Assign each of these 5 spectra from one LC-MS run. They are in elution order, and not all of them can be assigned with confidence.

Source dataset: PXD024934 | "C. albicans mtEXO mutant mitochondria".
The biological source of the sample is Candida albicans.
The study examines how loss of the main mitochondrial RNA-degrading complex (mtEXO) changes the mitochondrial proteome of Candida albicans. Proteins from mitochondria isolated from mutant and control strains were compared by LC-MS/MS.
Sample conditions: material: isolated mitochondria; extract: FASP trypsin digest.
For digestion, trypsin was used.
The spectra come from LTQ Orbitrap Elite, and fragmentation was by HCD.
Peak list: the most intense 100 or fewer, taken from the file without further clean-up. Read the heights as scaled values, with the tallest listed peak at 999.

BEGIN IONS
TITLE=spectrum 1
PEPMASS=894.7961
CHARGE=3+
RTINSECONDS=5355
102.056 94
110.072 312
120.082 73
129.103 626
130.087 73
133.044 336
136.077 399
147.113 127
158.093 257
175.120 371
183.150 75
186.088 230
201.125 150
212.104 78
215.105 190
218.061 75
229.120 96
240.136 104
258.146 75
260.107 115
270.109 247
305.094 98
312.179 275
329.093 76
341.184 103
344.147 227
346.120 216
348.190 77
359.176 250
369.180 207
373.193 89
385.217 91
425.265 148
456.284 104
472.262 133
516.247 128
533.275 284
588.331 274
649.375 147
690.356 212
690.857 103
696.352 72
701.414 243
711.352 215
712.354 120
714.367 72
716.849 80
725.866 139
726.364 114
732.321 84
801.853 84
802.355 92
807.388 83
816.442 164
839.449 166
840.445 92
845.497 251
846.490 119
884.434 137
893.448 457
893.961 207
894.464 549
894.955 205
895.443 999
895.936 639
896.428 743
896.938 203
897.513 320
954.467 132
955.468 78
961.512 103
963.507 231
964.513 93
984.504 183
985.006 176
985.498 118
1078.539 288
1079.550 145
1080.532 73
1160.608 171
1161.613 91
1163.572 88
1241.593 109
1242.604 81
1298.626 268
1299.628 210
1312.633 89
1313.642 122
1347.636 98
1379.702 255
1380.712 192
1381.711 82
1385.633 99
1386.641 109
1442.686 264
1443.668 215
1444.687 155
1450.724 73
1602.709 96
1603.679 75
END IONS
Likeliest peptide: VEKVEEPLGSYAPNTIDKPFYER as its M+1 isotope
Estimated confidence: very strong
Modifications: none | Matched intensity: 28% | Observed mass: 2681.366 Da (M+1 peak)
What each peak is:
- precursor(3+), 894.46
- immonium Y, 136.08
- y1, 175.12
- y1-NH3, 158.09
- y11, 1379.70
- b9-H2O, 963.51
- y5, 711.35
- y11(2+), 690.36
- y11 isotope, 1380.71
- y17(2+), 984.50
- y17(2+) isotope, 985.01
- y6, 839.45
- a2, 201.13
- y12(2+), 725.87
- y7, 954.47
- y5 isotope, 712.35
- y12(2+) isotope, 726.36
- LGS-H2O internal, 240.14
- b4, 456.28
- y11(2+) isotope, 690.86
- DKP internal, 341.18
- b2, 229.12
- immonium E, 102.06
- b9-H2O isotope, 964.51
- y6 isotope, 840.45
- y11 2nd isotope, 1381.71
- y7 isotope, 955.47
- LGS internal, 258.15
- immonium F, 120.08
- y12, 1450.72
- b6, 714.37
- b6-H2O, 696.35

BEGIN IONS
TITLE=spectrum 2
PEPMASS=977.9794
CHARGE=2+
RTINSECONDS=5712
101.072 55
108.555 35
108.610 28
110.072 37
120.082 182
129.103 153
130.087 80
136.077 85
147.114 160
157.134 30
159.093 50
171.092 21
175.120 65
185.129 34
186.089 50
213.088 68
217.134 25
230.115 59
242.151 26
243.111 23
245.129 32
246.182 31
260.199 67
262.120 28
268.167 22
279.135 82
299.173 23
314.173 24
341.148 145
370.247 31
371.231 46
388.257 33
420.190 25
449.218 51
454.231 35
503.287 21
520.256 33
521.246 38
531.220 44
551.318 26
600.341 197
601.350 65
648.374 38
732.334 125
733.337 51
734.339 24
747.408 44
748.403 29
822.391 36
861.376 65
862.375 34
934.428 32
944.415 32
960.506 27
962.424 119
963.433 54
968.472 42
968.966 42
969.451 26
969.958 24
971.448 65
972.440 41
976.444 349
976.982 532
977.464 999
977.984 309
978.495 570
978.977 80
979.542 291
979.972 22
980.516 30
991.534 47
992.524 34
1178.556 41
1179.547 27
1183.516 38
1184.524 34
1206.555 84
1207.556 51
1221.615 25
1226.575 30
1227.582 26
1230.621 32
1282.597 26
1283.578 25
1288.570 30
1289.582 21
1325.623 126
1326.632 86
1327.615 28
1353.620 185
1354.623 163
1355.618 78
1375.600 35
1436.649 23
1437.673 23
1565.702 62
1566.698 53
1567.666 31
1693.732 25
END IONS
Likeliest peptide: RYEAPDETPFFPDQLK as its M+2 isotope
Estimated confidence: very strong
Modifications: none | Matched intensity: 48% | Observed mass: 1953.944 Da (M+2 peak)
What each peak is:
- precursor(2+), 976.98
- y5, 600.34
- b11, 1353.62
- immonium F, 120.08
- b11 isotope, 1354.62
- y1, 147.11
- y1-H2O, 129.10
- PDQ internal, 341.15
- a11, 1325.62
- b6, 732.33
- b8, 962.42
- a11 isotope, 1326.63
- immonium Y, 136.08
- b10, 1206.56
- y1-NH3, 130.09
- b11 2nd isotope, 1355.62
- PD internal, 213.09
- y2, 260.20
- y5 isotope, 601.35
- b7, 861.38
- b13, 1565.70
- immonium Q, 101.07
- b8 isotope, 963.43
- b13 isotope, 1566.70
- b10 isotope, 1207.56
- b6 isotope, 733.34
- b3, 449.22
- y8, 991.53
- y3-NH3, 371.23
- y6, 747.41
- precursor-NH3(2+) isotope, 968.97
- precursor-NH3(2+), 968.47
- a10, 1178.56
- b9-H2O(2+), 521.25
- PDQL internal, 454.23
- b7 isotope, 862.38
- y3, 388.26
- b4, 520.26
- b8-H2O, 944.42
- PF internal, 245.13
- a8, 934.43
- y3-H2O, 370.25
- QL internal, 242.15
- PF-CO internal, 217.13
- b14, 1693.73
- y10, 1221.62
- b6 2nd isotope, 734.34
- y4, 503.29

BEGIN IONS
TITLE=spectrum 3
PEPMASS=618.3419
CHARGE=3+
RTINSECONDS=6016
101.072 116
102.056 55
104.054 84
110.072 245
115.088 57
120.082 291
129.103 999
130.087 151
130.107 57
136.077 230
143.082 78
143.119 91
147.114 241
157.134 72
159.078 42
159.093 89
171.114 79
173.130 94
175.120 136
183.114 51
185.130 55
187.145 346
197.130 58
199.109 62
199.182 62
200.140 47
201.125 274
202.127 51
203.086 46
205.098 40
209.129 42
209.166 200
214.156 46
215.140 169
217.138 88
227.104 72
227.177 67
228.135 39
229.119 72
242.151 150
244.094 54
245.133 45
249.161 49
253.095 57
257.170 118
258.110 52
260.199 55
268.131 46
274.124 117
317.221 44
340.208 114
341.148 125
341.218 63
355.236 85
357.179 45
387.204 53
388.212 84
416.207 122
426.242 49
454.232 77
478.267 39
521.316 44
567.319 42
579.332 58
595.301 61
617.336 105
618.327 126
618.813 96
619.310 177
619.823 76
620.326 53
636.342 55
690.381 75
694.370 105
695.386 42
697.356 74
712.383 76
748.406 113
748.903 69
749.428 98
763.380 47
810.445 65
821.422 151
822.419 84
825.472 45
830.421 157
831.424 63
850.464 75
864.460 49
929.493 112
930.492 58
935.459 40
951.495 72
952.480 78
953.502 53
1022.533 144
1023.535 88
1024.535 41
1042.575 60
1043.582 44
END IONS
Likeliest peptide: DLKPENILVGHDFNLK as its M+1 isotope
Estimated confidence: very strong
Modifications: none | Matched intensity: 38% | Observed mass: 1852.004 Da (M+1 peak)
What each peak is:
- y1-H2O, 129.10
- immonium F, 120.08
- a2, 201.13
- immonium H, 110.07
- y1, 147.11
- y7, 830.42
- y1-NH3, 130.09
- PEN internal, 341.15
- y13(2+), 748.41
- y8, 929.49
- PENI internal, 454.23
- b6, 697.36
- b2, 229.12
- y13(2+) isotope, 748.90
- b7, 810.45
- y7 isotope, 831.42
- y9, 1042.58
- y8 isotope, 930.49
- y1-H2O isotope, 130.11
- y2, 260.20
- y5, 636.34
- immonium E, 102.06
- y6(2+), 387.20
- a2 isotope, 202.13
- ENI internal, 357.18
- y4, 521.32
- y9 isotope, 1043.58
- PENIL internal, 567.32

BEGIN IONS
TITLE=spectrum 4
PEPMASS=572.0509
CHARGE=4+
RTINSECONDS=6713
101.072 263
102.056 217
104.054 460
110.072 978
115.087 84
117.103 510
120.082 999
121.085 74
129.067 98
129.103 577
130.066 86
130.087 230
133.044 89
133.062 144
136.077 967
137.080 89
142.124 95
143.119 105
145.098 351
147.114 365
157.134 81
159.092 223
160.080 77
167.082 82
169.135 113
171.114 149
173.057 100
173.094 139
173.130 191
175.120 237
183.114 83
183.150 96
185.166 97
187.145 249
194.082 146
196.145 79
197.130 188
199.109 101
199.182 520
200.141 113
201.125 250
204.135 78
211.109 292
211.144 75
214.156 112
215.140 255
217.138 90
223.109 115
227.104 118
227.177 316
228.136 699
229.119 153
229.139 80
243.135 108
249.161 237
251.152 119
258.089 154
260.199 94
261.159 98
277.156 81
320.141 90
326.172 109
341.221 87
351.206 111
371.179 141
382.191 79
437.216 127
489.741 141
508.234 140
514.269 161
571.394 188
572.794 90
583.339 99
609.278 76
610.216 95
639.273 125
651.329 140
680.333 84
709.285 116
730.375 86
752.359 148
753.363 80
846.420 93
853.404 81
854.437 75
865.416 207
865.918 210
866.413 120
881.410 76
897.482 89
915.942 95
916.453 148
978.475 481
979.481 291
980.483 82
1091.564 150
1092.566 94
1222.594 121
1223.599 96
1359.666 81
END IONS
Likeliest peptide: VQLLTPC[Carbamidomethyl]LHMLPTEHYGFK as its M+1 isotope
Estimated confidence: very strong
Modifications: carbamidomethylation on C7 | Matched intensity: 65% | Observed mass: 2284.174 Da (M+1 peak)
What each peak is:
- immonium F, 120.08
- immonium H, 110.07
- immonium Y, 136.08
- b2, 228.14
- y1-H2O, 129.10
- LL-CO internal, 199.18
- y8, 978.48
- immonium M, 104.05
- y1, 147.11
- LL internal, 227.18
- b2-NH3, 211.11
- y8 isotope, 979.48
- immonium Q, 101.07
- LT internal, 215.14
- LT-CO internal, 187.15
- y1-NH3, 130.09
- immonium E, 102.06
- y14(2+) isotope, 865.92
- y14(2+), 865.42
- LT-H2O internal, 197.13
- y4, 514.27
- y9, 1091.56
- TP-CO internal, 171.11
- PC[Carbamidomethyl]LHML internal, 752.36
- y8(2+), 489.74
- PC[Carbamidomethyl]L internal, 371.18
- PC[Carbamidomethyl]LH internal, 508.23
- y5, 651.33
- y10, 1222.59
- y14(2+) 2nd isotope, 866.41
- LH internal, 251.15
- a2, 200.14
- y3, 351.21
- y5(2+), 326.17
- TP internal, 199.11
- LP-CO internal, 183.15
- y10 isotope, 1223.60
- y15(2+), 915.94
- y9 isotope, 1092.57
- immonium C(cam), 133.04
- immonium Y isotope, 137.08
- b3, 341.22
- y11(2+), 680.33
- y8 2nd isotope, 980.48
- y2-NH3, 277.16
- y11, 1359.67
- b2 isotope, 229.14
- PC[Carbamidomethyl]LHML internal isotope, 753.36
- LHM internal, 382.19
- LP internal, 211.14
- immonium F isotope, 121.09

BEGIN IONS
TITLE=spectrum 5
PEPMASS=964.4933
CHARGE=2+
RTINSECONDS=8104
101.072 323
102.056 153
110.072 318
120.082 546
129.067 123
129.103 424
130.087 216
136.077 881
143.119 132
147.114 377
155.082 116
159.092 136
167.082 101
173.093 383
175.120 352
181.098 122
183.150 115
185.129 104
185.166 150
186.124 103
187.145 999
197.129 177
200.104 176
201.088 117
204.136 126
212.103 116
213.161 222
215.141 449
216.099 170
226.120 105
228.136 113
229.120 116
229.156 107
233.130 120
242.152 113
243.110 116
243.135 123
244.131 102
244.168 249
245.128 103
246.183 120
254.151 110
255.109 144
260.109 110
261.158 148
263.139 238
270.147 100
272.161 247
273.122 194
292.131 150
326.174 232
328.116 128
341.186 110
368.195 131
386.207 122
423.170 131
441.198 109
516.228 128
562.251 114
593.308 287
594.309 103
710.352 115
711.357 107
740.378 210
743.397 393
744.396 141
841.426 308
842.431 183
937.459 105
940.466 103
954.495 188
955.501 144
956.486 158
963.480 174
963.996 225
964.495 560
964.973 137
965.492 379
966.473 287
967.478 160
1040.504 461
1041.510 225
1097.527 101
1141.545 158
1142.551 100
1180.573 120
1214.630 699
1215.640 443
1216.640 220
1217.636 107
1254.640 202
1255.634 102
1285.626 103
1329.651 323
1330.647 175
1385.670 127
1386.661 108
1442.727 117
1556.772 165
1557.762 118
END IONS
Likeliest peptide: TAVVDGVFEEVTLEQYK as its M+1 isotope
Estimated confidence: weak
Observed mass: 1926.972 Da (M+1 peak)
What each peak is:
- immonium Y, 136.08
- precursor(2+) isotope, 964.50
- immonium F, 120.08
- y1-H2O, 129.10
- b2, 173.09
- y1, 147.11
- immonium Q, 101.07
- a3, 244.17
- b3, 272.16
- precursor(2+), 964.00
- y1-NH3, 130.09
- immonium E, 102.06
- b2-H2O, 155.08
- b3-H2O, 254.15
- y10, 1285.63